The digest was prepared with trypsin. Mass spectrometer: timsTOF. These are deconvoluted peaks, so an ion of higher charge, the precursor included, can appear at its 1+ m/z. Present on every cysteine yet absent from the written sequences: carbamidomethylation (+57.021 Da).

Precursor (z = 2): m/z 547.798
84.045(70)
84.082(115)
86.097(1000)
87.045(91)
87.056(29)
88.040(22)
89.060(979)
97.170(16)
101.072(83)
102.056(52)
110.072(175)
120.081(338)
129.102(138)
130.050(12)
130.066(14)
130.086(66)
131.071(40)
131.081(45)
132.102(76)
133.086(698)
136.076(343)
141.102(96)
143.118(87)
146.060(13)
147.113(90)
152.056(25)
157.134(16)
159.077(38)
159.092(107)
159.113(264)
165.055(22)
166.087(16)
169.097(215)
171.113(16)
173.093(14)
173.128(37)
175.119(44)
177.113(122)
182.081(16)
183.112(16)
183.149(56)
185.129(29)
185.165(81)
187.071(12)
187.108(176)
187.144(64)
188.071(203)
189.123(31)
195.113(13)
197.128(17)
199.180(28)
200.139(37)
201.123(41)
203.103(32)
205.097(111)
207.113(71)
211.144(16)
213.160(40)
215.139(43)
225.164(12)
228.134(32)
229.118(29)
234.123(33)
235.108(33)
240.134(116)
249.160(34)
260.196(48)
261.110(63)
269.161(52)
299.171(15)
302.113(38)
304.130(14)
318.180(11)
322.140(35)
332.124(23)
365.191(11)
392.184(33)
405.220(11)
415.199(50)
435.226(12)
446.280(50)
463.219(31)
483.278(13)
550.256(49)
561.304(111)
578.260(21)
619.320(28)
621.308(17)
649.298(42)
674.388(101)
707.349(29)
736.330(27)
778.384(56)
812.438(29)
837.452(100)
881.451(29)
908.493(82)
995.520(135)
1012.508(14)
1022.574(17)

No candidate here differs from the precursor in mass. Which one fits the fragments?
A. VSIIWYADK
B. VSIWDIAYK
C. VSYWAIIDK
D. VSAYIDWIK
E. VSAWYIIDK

Answer: D
Count the b and y ions that match: 4 for A, 4 for B, 4 for C, 9 for D and 5 for E.

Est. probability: 99%
Peak assignments:
- 86.097: L/I immonium
- 136.076: Y immonium
- 159.113: a_2
- 169.097: b_2-H2O
- 187.108: b_2
- 129.102: y_1-H2O
- 995.520: y_8
- 240.134: b_3-H2O
- 84.082: K-NH3 immonium
- 561.304: y_4
- 159.092: W immonium
- 674.388: y_5
- 837.452: y_6
- 147.113: y_1
- 908.493: y_7
- 130.086: y_1-NH3
- 415.199: int(IDW)
- 446.280: y_3
- 260.196: y_2
- 322.140: int(SAY)
- 392.184: int(YID)
- 463.219: int(AYID)
- 88.040: D immonium
- 578.260: int(YIDW)
- 304.130: int(SAY-H2O)
- 435.226: int(SAYI)